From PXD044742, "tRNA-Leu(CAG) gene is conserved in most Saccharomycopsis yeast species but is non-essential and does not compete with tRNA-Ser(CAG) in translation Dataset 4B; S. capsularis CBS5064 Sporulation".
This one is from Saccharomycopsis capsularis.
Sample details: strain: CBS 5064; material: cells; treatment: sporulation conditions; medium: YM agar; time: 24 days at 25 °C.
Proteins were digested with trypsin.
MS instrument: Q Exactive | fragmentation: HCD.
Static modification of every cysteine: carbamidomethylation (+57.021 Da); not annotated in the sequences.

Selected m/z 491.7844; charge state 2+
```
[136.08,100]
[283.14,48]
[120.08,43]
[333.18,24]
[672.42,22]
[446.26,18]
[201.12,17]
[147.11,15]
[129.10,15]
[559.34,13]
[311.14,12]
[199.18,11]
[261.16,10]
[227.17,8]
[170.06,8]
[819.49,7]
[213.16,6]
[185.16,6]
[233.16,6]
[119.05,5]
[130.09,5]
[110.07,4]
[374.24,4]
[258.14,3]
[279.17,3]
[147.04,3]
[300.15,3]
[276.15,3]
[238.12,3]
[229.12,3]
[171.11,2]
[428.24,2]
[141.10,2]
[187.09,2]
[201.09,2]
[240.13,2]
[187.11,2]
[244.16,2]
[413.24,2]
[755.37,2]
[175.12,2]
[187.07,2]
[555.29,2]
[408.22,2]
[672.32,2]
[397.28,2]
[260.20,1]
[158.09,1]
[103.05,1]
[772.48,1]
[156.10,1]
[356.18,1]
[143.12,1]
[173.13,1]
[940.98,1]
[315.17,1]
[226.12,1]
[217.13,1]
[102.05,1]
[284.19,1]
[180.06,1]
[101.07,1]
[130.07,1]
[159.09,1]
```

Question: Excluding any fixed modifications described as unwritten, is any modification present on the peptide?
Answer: Nope.

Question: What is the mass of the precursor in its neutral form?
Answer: The calculation (m/z − 1.00728) × 2 returns 981.554 Da.

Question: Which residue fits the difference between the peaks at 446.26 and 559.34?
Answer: The observed gap, 113.08, agrees with the residue mass of leucine or isoleucine (L/I), 113.08.

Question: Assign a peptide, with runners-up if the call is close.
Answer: YFLLIGEK (prob. 99%)

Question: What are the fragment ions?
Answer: 102.05: immonium E, 120.08: immonium F, 129.10: y1-H2O, 130.09: y1-NH3, 136.08: immonium Y, 143.12: internal-IG-CO, 147.11: y1, 171.11: internal-IG, 187.07: internal-GE, 199.18: internal-LL-CO, 227.17: internal-LL, 233.16: internal-FL-CO, 258.14: y2-H2O, 261.16: internal-FL, 276.15: y2, 283.14: a2, 284.19: internal-LIG, 300.15: internal-IGE, 311.14: b2, 315.17: y3-H2O, 333.18: y3, 374.24: internal-FLL, 397.28: internal-LLIG, 413.24: internal-LIGE, 428.24: y4-H2O, 446.26: y4, 559.34: y5, 672.42: y6, 819.49: y7

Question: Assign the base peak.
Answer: mz=136.08; ion=immonium Y; description=the immonium ion of tyrosine

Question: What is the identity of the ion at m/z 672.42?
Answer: mz=672.42; ion=y6; description=the last 6 residues (LLIGEK), charge 1+